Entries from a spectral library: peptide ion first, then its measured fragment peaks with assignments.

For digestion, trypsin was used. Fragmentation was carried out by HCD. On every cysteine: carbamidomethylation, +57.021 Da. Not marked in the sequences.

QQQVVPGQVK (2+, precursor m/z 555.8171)
- 120.081[6]
- 122.081[2]
- 127.196[2]
- 127.206[2]
- 128.081[2]
- 129.066[6]
- 129.102[19] "y1-H2O"
- 130.086[10] "y1-NH3"
- 133.043[1]
- 136.076[15]
- 141.067[2]
- 146.093[6]
- 147.077[1]
- 147.113[18] "y1"
- 157.134[1]
- 159.077[4]
- 171.114[1]
- 172.108[2]
- 173.091[2]
- 173.128[12]
- 175.119[10]
- 182.129[1]
- 183.113[2]
- 185.129[1]
- 185.165[2]
- 195.077[2]
- 197.129[2] "internal VP"
- 199.405[3]
- 200.140[3] "internal QV-CO"
- 201.087[1]
- 201.124[3]
- 207.113[5]
- 211.121[3]
- 212.103[7]
- 213.159[2]
- 216.099[1]
- 222.087[1]
- 228.135[5] "internal QV"
- 232.139[1]
- 239.114[11] "b2-H2O"
- 240.098[21] "b2-NH3"
- 240.134[6]
- 244.165[17]
- 246.181[8] "y2"
- 255.146[2]
- 257.126[10] "b2"
- 260.196[2]
- 264.662[2] "y5²⁺"
- 265.118[2]
- 283.139[17] "internal PGQ"
- 325.187[1]
- 327.200[1] "internal QVV"
- 339.168[2]
- 351.133[8]
- 354.214[2]
- 357.213[3] "y3-NH3"
- 367.173[6] "b3-H2O"
- 368.156[49] "b3-NH3"
- 373.210[2]
- 382.207[15] "internal VPGQ"
- 385.185[3] "b3"
- 418.755[5]
- 422.205[5]
- 431.260[5] "y4"
- 439.229[11]
- 450.202[2]
- 466.242[6] "b4-H2O"
- 467.227[21] "b4-NH3"
- 482.783[1]
- 510.301[2]
- 528.315[100] "y5"
- 537.809[1]
- 538.299[10]
- 546.813[49] "p-H2O²⁺"
- 565.309[22] "b5-H2O"
- 609.372[2]
- 627.381[35] "y6"
- 659.330[2]
- 660.324[2]
- 668.244[2]
- 723.330[2]
- 726.450[15] "y7"
- 739.287[5]
- 747.349[2]
- 765.360[1]
- 788.357[3]
- 836.501[2]
- 837.497[9] "y8-NH3"
- 847.446[9] "b8-H2O"
- 852.367[3]
- 854.513[13] "y8"
- 861.422[2]
- 863.427[2]
- 877.436[2]
- 909.412[2]
- 910.417[3]
- 925.422[2]
- 946.509[2] "b9-H2O"
Match probability: 99%

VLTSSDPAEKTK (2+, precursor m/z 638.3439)
- 126.923[3]
- 129.102[6] "y1-H2O"
- 130.086[1] "y1-NH3"
- 143.082[1]
- 147.112[4] "y1"
- 161.092[4] "internal TS-CO"
- 171.076[4] "internal TS-H2O"
- 185.165[93] "a2"
- 187.144[1] "internal LT-CO"
- 189.087[9] "internal TS"
- 197.124[5]
- 213.160[54] "b2"
- 215.139[6] "internal LT"
- 230.150[2] "y2-H2O"
- 240.133[2]
- 248.161[7] "y2"
- 258.109[2]
- 270.148[1]
- 270.180[4]
- 284.161[2]
- 296.196[4] "b3-H2O"
- 298.140[5] "internal PAE"
- 303.380[4]
- 314.207[10] "b3"
- 337.196[3] "y6²⁺"
- 355.129[1]
- 373.134[4]
- 376.256[12] "y3"
- 383.227[4] "b4-H2O"
- 391.146[9] "internal TSSD"
- 426.234[10] "internal PAEK"
- 429.225[1] "y8-H2O²⁺"
- 438.224[4] "y8²⁺"
- 481.743[7] "y9²⁺"
- 486.220[2]
- 500.195[1]
- 504.231[1]
- 505.295[5] "y4"
- 514.256[1]
- 523.262[7] "y10-H2O²⁺"
- 527.281[4] "internal PAEKT"
- 532.267[36] "y10²⁺"
- 537.258[4]
- 570.796[1]
- 576.335[3] "y5"
- 579.804[10] "y11-H2O²⁺"
- 585.289[6] "b6-H2O"
- 587.225[2]
- 588.809[15] "y11²⁺"
- 603.296[3] "b6"
- 620.332[4]
- 629.338[13] "p-H2O²⁺"
- 655.376[4] "y6-H2O"
- 670.275[2]
- 673.388[91] "y6"
- 688.277[5]
- 719.324[1]
- 770.389[1]
- 788.417[13] "y7"
- 816.372[4]
- 857.434[2] "y8-H2O"
- 875.446[26] "y8"
- 917.416[4]
- 944.470[2] "y9-H2O"
- 962.481[40] "y9"
- 1010.470[1]
- 1019.494[1]
- 1045.523[7] "y10-H2O"
- 1063.526[100] "y10"
- 1073.494[1]
- 1176.602[5] "y11"
Match probability: 99%

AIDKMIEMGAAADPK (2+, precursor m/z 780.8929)
- 120.081[26]
- 127.086[6]
- 129.102[60] "y1-H2O"
- 130.086[8] "y1-NH3"
- 136.076[32]
- 147.113[20] "y1"
- 155.081[20]
- 157.133[17] "a2"
- 159.076[6]
- 159.091[8]
- 159.113[5]
- 166.053[12]
- 169.133[6]
- 171.076[5]
- 173.092[6]
- 173.128[12]
- 175.119[17]
- 180.102[6]
- 183.112[5]
- 183.149[6]
- 185.092[6]
- 185.128[13] "b2"
- 185.165[6]
- 187.071[3]
- 187.108[6]
- 197.128[8]
- 199.180[10]
- 200.139[8]
- 201.122[14]
- 212.102[6]
- 213.086[5]
- 215.139[7]
- 217.080[5]
- 221.092[3]
- 223.076[5]
- 226.118[20]
- 226.154[15] "y2-H2O"
- 227.102[5]
- 227.175[15]
- 228.134[8]
- 229.118[9]
- 233.164[7]
- 234.123[5]
- 237.123[10]
- 240.134[3]
- 242.151[5]
- 243.134[6]
- 244.129[20]
- 244.165[100] "y2"
- 249.160[5]
- 254.150[6]
- 258.109[6] "internal AAD"
- 258.143[5]
- 261.126[11]
- 261.159[8]
- 265.118[3]
- 268.166[6]
- 272.173[9]
- 320.126[20]
- 359.201[7]
- 367.234[7]
- 377.147[21]
- 428.249[7] "b4"
- 541.280[9] "b5-H2O"
- 559.289[19] "b5"
- 573.323[8]
- 606.279[16]
- 629.323[9] "y7"
- 631.322[7] "y12²⁺"
- 638.299[6]
- 646.254[6]
- 660.304[11]
- 672.372[8] "b6"
- 718.376[3]
- 759.339[9]
- 760.350[12]
- 763.371[8]
- 787.366[7]
- 796.375[13]
- 801.408[8] "b7"
- 874.392[7]
- 889.409[17] "y9"
- 890.398[9]
- 903.430[6]
- 943.439[10]
- 989.489[7] "b9"
- 990.469[3]
- 1002.494[29] "y10"
- 1003.516[11]
- 1018.460[8]
- 1062.547[3]
- 1114.510[6] "b11-NH3"
- 1115.499[8]
- 1133.519[27] "y11"
- 1158.574[5]
- 1159.547[5]
- 1211.560[10]
- 1222.563[7]
- 1299.631[7]
- 1317.621[23] "b13"
Match probability: 99%

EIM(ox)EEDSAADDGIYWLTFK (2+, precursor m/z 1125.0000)
- 120.081[7] "imm. F"
- 129.102[11] "y1-H2O"
- 130.086[8] "y1-NH3"
- 136.075[8] "imm. Y"
- 147.113[22] "y1"
- 159.091[5] "imm. W"
- 175.119[4]
- 180.101[2]
- 197.128[7]
- 213.087[6]
- 215.139[15] "a2"
- 221.128[5]
- 225.123[4] "b2-H2O"
- 241.082[4] "internal EE-H2O"
- 243.133[10] "b2"
- 249.090[5] "internal M(ox)E-CO"
- 259.071[6]
- 259.093[9] "internal EE"
- 261.126[6] "internal IM(ox)"
- 276.170[2] "y2-H2O"
- 277.084[50] "internal M(ox)E"
- 280.164[6]
- 289.121[5]
- 294.181[29] "y2"
- 308.160[8]
- 326.170[5] "b3-CH4SO"
- 350.148[6] "internal YW"
- 372.158[100] "b3-H2O"
- 374.118[4] "internal EED"
- 388.117[7] "internal M(ox)EE-H2O"
- 390.168[25] "b3"
- 395.228[54] "y3"
- 406.127[26] "internal M(ox)EE"
- 418.162[2]
- 437.202[5]
- 443.140[4]
- 455.214[2] "b4-CH4SO"
- 457.151[4]
- 473.202[4]
- 485.131[2]
- 490.302[5] "y4-H2O"
- 501.201[37] "b4-H2O"
- 503.141[7]
- 508.312[47] "y4"
- 519.211[10] "b4"
- 521.154[24] "internal M(ox)EED"
- 566.245[7]
- 584.250[4]
- 590.174[4]
- 608.185[4]
- 612.238[5]
- 630.245[18] "b5-H2O"
- 634.235[4]
- 635.275[2]
- 648.253[5] "b5"
- 661.215[4]
- 676.380[2] "y5-H2O"
- 681.270[4]
- 694.392[44] "y5"
- 699.276[4]
- 727.266[8]
- 745.271[9] "b6-H2O"
- 748.363[4]
- 750.298[5]
- 763.278[4] "b6"
- 768.294[3]
- 814.282[7]
- 821.341[2]
- 830.479[13]
- 832.292[9]
- 833.313[2]
- 857.458[47] "y6"
- 863.385[2]
- 881.429[6]
- 885.317[7]
- 903.339[5] "b8-H2O"
- 934.438[4]
- 943.567[7]
- 944.558[4]
- 970.521[5]
- 992.380[4] "b9"
- 1027.560[29] "y8"
- 1093.484[4]
- 1142.585[23] "y9"
- 1257.613[34] "y10"
- 1310.624[4]
- 1328.648[58] "y11"
- 1399.690[26] "y12"
- 1468.715[4] "y13-H2O"
- 1486.721[26] "y13"
- 1488.707[4]
- 1583.718[4]
- 1584.723[5] "y14-NH3"
- 1601.748[30] "y14"
- 1712.758[4]
- 1730.797[9] "y15"
- 1761.853[5]
- 1841.782[4]
- 1859.837[8] "y16"
- 1860.806[10]
Match probability: 99%

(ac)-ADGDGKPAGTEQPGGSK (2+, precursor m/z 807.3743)
- 127.196[2]
- 127.206[4]
- 129.102[30] "y1-H2O"
- 130.086[3] "y1-NH3"
- 142.540[2]
- 147.113[7] "y1"
- 169.098[2] "internal PA"
- 175.120[3]
- 186.124[19] "internal GK"
- 197.526[6]
- 197.549[3]
- 214.119[2]
- 216.098[2]
- 226.444[2]
- 229.082[3] "b2"
- 249.124[3]
- 258.146[7]
- 275.172[7]
- 283.140[3] "internal QPG"
- 286.103[4] "b3"
- 288.083[12] "internal DGD"
- 327.094[3]
- 340.162[4] "internal QPGG"
- 345.103[9] "internal DGDG"
- 346.209[8]
- 348.189[3] "y4"
- 413.213[3]
- 416.191[3]
- 443.226[2]
- 445.241[36] "y5"
- 455.191[8]
- 458.151[3] "b5"
- 460.253[13]
- 462.236[3]
- 473.202[4]
- 498.250[2]
- 514.752[3] "y11²⁺"
- 533.274[12]
- 556.281[2]
- 559.320[9]
- 568.234[9] "b6-H2O"
- 573.297[2] "y6"
- 584.270[3] "internal PAGTEQ"
- 607.313[8] "y13²⁺"
- 643.322[3]
- 644.296[2]
- 661.328[4]
- 692.377[4]
- 693.339[10] "y15²⁺"
- 743.425[25]
- 750.850[3] "y16²⁺"
- 789.422[4]
- 790.405[11]
- 798.362[10] "p-H2O²⁺"
- 848.422[2]
- 860.411[9] "y9"
- 1010.480[4]
- 1028.502[100] "y11"
- 1169.514[3] "b12"
- 1170.484[3]
- 1253.532[4]
Match probability: 99%